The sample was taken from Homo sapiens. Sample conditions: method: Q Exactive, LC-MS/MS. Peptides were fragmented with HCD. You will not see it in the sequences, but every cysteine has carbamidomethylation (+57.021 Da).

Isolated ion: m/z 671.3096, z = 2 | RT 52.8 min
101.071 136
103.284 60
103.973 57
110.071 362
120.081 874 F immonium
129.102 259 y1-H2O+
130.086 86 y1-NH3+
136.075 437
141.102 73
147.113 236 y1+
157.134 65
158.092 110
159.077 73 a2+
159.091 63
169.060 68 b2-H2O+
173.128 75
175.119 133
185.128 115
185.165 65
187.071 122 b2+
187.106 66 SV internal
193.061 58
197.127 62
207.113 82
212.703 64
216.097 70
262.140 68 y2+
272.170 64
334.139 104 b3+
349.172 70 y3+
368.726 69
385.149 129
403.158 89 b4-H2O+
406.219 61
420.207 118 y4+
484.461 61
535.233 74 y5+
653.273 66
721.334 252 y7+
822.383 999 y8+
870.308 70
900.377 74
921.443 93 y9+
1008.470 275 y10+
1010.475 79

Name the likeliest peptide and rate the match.
- EGFSVTSVDASDK: 0.99

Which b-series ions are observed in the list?
b2 and b3.

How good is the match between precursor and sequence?
m/z (calc) = 671.3121; error = -3.7 ppm.

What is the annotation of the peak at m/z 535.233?
The m/z 535.233 peak is y5+, meaning the last 5 residues (DASDK), charge 1+.